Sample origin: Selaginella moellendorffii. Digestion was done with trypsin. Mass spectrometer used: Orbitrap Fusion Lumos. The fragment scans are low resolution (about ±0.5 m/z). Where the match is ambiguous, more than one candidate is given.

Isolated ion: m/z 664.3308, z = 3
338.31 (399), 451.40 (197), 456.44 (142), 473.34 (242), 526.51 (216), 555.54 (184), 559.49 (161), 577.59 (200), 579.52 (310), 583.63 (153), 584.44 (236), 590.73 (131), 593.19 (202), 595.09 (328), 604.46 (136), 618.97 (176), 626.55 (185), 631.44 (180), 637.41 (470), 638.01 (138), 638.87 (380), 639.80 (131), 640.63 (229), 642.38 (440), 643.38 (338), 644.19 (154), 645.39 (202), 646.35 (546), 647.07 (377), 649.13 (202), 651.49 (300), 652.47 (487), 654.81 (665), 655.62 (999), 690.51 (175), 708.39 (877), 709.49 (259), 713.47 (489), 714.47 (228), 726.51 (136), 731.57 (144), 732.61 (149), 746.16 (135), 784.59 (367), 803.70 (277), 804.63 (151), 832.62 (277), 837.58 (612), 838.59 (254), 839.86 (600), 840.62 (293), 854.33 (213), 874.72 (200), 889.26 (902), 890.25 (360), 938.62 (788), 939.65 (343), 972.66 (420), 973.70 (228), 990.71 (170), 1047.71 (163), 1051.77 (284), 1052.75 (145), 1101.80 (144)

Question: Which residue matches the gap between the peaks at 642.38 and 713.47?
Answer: The difference is 71.09, which corresponds to alanine (A), residue mass 71.04.

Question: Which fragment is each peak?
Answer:
- 555.54: y5
- 642.38: y6 +S
- 713.47: y7 +A
- 784.59: y8 +A
- 595.09: y12++
- 651.49: y13++ +L
- 690.51: b6
- 803.70: b7 +L
- 874.72: b8 +A
- 473.34: b9++ +A
- 604.46: b11++ +DM(+15.99)
- 559.49: y11++ or b5-H2O
- 714.47: y7 isotope
- 804.63: b7 isotope

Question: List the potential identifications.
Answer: YKDGILLAADM(+15.99)AASYGSTK (99%)